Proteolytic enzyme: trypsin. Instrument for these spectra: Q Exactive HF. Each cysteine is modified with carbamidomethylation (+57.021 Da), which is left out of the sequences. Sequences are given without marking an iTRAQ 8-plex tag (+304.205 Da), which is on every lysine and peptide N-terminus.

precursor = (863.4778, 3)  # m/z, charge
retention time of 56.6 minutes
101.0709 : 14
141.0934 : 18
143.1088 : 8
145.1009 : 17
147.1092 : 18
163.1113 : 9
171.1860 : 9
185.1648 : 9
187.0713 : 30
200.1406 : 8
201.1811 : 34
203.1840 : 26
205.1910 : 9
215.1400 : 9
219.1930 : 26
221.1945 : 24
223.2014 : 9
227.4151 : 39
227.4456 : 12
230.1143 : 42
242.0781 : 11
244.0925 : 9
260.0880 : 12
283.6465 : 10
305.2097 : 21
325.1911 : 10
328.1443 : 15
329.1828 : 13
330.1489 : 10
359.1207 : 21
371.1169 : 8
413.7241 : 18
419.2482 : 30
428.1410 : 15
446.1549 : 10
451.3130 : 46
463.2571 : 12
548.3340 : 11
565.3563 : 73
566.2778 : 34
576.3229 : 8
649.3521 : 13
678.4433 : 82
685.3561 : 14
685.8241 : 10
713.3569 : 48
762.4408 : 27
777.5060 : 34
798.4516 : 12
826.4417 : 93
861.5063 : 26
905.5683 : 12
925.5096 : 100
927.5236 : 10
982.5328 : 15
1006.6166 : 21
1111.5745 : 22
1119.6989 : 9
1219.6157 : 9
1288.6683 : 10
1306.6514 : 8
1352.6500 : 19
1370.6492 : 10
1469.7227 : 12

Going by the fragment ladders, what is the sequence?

A precursor at m/z 863.4778 with charge 3+ means a neutral mass of 2587.412 Da.

y ladder from the C-terminus, baseline water + proton = 19.018:
y1 451.3130: +432.2952 = K(+304.21)
y2 565.3563: +114.0433 = N
y3 678.4433: +113.0870 = L/I
y4 777.5060: +99.0627 = V
y5 905.5683: +128.0623 = Q
y6 1006.6166: +101.0483 = T
y7 1119.6989: +113.0823 = L/I
Last y ion to MH+: 1468.72 = unidentified residues

b series (read from the N-terminus; start 1.007, a proton):
b1 419.2482: +418.2409 = N with the terminal +304.21
b3 713.3569: +294.1087 = maybe F + M(+15.99), or M + Y; order not shown
b4 826.4417: +113.0848 = L/I
b5 925.5096: +99.0679 = V
b6 982.5328: +57.0232 = G
b7 1111.5745: +129.0417 = E
b? 1370.6492: +259.0747 = unidentified residues
b? 1469.7227: +99.0735 = V

Result: N[gap 294.1087]LVGE[gap 259.0747]VLTQVLNK, incomplete where a mass is shown. L is written for L/I.

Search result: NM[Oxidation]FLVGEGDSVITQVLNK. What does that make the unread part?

M[Oxidation]F weighs 294.104, for the gap of 294.1087.
GDS weighs 259.080, for the gap of 259.0747.
Calculated mass 2587.414 Da; observed 2587.412 Da.

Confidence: near certain
Fragment matches: {"y1": 451.3130, "y2": 565.3563, "y3": 678.4433, "y4": 777.5060, "y5": 905.5683, "y6": 1006.6166, "y7": 1119.6989, "b1": 419.2482, "b3": 713.3569, "b4": 826.4417, "b5": 925.5096, "b6": 982.5328, "b7": 1111.5745, "b10": 1370.6492, "b11": 1469.7227, "y2-NH3": 548.3340, "b4-CH4SO": 762.4408, "b5-CH4SO": 861.5063, "b9-CH4SO": 1219.6157, "b10-CH4SO": 1306.6514, "b10-H2O": 1352.6500, "a3": 685.3561, "int GE": 187.0713, "int IT": 215.1400, "int TQ": 230.1143, "int GDS-H2O": 242.0781, "int GEG": 244.0925, "int GDS": 260.0880, "int TQV": 329.1828, "int GEGD": 359.1207, "immonium Q": 101.0709, "intact tag": 305.2097}